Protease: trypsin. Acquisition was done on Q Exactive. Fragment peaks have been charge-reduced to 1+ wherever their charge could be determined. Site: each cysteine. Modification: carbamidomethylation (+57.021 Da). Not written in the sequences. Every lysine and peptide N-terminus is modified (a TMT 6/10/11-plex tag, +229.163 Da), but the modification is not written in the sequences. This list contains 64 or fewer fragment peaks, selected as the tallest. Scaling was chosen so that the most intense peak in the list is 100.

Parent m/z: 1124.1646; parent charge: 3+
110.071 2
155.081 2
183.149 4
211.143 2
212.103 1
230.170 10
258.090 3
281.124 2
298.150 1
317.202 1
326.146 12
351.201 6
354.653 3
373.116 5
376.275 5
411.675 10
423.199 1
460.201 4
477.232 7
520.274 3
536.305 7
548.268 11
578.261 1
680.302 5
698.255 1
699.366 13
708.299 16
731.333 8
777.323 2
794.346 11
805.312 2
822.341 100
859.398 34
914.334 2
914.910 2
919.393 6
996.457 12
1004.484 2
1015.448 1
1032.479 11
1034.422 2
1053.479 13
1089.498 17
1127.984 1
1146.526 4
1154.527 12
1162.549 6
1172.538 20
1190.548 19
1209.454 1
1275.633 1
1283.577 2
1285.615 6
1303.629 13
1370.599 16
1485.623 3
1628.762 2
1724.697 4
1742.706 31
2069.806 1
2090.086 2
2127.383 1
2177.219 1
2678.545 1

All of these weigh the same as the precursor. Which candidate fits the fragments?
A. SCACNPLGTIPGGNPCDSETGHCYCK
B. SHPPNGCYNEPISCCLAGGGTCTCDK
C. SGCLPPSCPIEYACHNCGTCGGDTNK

The answer is A. Match counts for b and y ions: 23 for A, 2 for B and 2 for C.

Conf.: near certain, 99%
Fragment ions: imm(H) at 110.071 | int PG at 155.081 | int PL-28 at 183.149 | int PL at 211.143 | int NP at 212.103 | whole tag at 230.170 | int PC at 258.090 | b1 at 317.202 | int PGGN at 326.146 | int PCD at 373.116 | y1 at 376.275 | int PGGNP at 423.199 | b2 at 477.232 | a3 at 520.274 | y2 at 536.305 | b3 at 548.268 | a4 at 680.302 | y3 at 699.366 | b4 at 708.299 | a5 at 794.346 | b5-17 at 805.312 | b5 at 822.341 | y4 at 859.398 | b6 at 919.393 | y5 at 996.457 | a7 at 1004.484 | b7-17 at 1015.448 | b7 at 1032.479 | y16^2+ at 1034.422 | y6 at 1053.479 | b8 at 1089.498 | y7 at 1154.527 | a9 at 1162.549 | b9-18 at 1172.538 | b9 at 1190.548 | a10 at 1275.633 | y8 at 1283.577 | b10-18 at 1285.615 | b10 at 1303.629 | y9 at 1370.599 | y10 at 1485.623 | b14 at 1628.762 | y12-18 at 1724.697 | y12 at 1742.706